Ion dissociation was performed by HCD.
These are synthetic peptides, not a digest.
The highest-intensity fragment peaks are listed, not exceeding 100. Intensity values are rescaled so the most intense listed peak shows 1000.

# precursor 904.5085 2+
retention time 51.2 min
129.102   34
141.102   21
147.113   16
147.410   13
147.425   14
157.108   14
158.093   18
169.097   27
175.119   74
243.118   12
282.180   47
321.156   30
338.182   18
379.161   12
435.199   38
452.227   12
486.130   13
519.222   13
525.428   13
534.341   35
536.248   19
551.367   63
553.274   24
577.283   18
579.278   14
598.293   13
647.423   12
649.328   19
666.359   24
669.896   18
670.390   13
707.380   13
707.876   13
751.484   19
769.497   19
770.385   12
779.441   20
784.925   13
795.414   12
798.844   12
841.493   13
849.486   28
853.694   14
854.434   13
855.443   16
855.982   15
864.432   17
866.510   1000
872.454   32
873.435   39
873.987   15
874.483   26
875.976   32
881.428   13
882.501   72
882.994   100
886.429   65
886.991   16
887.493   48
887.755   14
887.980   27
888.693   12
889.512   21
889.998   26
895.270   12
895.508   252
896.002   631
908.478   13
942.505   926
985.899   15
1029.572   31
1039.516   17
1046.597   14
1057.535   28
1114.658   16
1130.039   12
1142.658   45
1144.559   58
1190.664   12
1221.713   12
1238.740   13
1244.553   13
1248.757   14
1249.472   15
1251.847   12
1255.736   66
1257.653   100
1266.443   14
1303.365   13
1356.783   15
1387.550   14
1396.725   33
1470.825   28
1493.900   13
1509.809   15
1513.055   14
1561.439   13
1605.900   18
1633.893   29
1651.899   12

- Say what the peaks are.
  141.102 [a2] | 157.108 [y1-H2O] | 158.093 [y1-NH3] | 169.097 [b2] | 175.119 [y1] | 282.180 [b3] | 321.156 [y2-NH3] | 338.182 [y2] | 379.161 [int(TNY)] | 435.199 [y3-NH3] | 452.227 [y3] | 534.341 [b5-NH3] | 536.248 [y4-NH3] | 551.367 [b5] | 553.274 [y4] | 647.423 [b6-NH3] | 649.328 [y5-NH3] | 666.359 [y5] | 669.896 [b12-H2O 2+] | 670.390 [b12-NH3 2+] | 707.380 [y11 2+] | 707.876 [y11 2+ isotope] | 751.484 [b7] | 779.441 [y6] | 849.486 [b8-NH3] | 855.982 [y14 2+] | 866.510 [b8] | 895.508 [prec-H2O 2+] | 896.002 [prec-NH3 2+] | 942.505 [y7] | 1029.572 [b9] | 1039.516 [y8-H2O] | 1057.535 [y8] | 1114.658 [a10] | 1142.658 [b10] | 1144.559 [y9] | 1255.736 [b11] | 1257.653 [y10] | 1356.783 [b12] | 1396.725 [y11-NH3] | 1470.825 [b13] | 1509.809 [y12-NH3] | 1605.900 [a14] | 1633.893 [b14]

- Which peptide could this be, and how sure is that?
  PALLRLSDYLLTNYR
Confidence: 99%

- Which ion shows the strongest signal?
  The ion at m/z 866.510 is b8, corresponding to the first 8 residues (PALLRLSD), charge 1+.